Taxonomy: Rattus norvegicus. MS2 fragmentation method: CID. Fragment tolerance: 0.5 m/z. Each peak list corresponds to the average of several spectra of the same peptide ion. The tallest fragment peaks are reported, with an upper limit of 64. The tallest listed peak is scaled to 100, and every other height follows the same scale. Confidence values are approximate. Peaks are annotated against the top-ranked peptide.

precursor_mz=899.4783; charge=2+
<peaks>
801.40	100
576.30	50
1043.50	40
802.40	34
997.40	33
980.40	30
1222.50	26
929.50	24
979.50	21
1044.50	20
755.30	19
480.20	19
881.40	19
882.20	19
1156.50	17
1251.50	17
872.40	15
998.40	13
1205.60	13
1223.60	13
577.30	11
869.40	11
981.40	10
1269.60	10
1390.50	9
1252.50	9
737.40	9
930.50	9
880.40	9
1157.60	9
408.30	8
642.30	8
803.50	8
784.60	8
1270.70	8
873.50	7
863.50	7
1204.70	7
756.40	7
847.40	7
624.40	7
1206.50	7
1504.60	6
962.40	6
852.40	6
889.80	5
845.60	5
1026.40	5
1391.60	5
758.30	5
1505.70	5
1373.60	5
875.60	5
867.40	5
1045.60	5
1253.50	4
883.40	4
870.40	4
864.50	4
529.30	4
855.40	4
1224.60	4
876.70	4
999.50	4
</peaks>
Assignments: 801.40 [y7]; 576.30 [y5]; 1043.50 [y10]; 802.40 [y7 isotope]; 997.40 [b11]; 980.40 [b11-NH3]; 1222.50 [b13]; 929.50 [y9]; 979.50 [b11-H2O]; 1044.50 [y10 isotope]; 755.30 [b8]; 1156.50 [y11]; 872.40 [y8]; 998.40 [b11 isotope]; 1205.60 [b13-NH3]; 1223.60 [b13 isotope]; 577.30 [y5 isotope]; 869.40 [b9]; 981.40 [b11-NH3 isotope]; 1269.60 [y12]; 1390.50 [b15]; 737.40 [b8-H2O]; 930.50 [y9 isotope]; 1157.60 [y11 isotope]; 408.30 [y3]; 642.30 [b7]; 1270.70 [y12 isotope]; 873.50 [y8 isotope]; 1204.70 [b13-H2O]; 756.40 [b8 isotope]; 624.40 [b7-H2O]; 1206.50 [b13-NH3 isotope]; 1504.60 [b16]; 852.40 [b9-NH3]; 1026.40 [y10-NH3]; 1391.60 [b15 isotope]; 1505.70 [b16 isotope]; 1373.60 [b15-NH3]; 870.40 [b9 isotope]; 529.30 [b6]; 855.40 [y8-NH3]
Proposed sequence: GLSGDVLINGAPQPANFK
P(correct): 99%
Mods: none; Chemical formula: C80H128N22O25; Share of listed intensity explained: 78%; Backbone bonds with an ion: 9 of 17; Protein: Broad substrate specificity ATP-binding cassette transporter ABCG2 (Abcg2, Q80W57); Location: 100-117; Organism: Rattus norvegicus; Order not shown by the fragments: G1-V6, P12-Q13, P14-A15, F17-K18